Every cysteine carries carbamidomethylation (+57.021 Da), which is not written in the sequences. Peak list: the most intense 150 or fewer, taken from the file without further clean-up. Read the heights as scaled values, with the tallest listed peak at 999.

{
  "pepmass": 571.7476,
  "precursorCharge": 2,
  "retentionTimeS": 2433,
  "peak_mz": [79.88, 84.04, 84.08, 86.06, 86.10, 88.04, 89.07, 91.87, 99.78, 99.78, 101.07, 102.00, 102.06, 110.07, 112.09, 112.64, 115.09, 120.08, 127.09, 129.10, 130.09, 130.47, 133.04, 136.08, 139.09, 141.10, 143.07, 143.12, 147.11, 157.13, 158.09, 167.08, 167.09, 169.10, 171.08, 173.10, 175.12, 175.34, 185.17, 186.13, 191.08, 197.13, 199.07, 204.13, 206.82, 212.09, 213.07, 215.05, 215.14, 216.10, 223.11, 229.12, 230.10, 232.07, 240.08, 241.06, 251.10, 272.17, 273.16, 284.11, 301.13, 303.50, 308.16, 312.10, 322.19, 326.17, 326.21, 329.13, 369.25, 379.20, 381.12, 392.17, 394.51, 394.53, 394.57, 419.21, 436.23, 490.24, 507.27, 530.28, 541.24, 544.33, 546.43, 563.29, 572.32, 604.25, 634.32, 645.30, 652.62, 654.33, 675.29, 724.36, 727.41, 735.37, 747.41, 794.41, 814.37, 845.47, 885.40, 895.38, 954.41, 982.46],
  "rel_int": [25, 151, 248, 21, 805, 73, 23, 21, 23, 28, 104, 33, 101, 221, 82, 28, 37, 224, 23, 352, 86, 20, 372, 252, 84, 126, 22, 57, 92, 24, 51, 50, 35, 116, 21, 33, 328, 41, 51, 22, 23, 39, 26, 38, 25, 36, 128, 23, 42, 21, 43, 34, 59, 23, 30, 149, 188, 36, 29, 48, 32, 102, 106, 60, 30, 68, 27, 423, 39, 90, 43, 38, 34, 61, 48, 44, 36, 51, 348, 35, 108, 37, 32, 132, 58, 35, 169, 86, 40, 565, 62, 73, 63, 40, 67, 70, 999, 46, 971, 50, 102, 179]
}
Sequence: CPACFANFR
Confidence in the match: very high
Theoretical neutral mass: 1141.4797 Da
Error: +0.8 ppm
Intensity explained: 45%
Cleavages seen: 8 of 8
Protein's organism: Schistosoma mansoni
Peak annotations:
y1: 175.12
y2: 322.19
y3: 436.23
y4: 507.27
y5: 654.33
y6: 814.37
y7: 885.40
y8: 982.46
b3: 329.13
y1-17: 158.09
y3-17: 419.21
y4-17: 490.24
b2-18: 240.08
a1: 133.04
a2: 230.10
a3: 301.13
int. PA-28: 141.10
int. PA: 169.10
int. AC: 232.07
imm. R-17: 112.09
imm. F: 120.08

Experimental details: The sample comes from Schistosoma mansoni. Recorded for this sample: material: esophageal fragment; time: adult, 45 days after mouse infection. Protease for the digest: trypsin.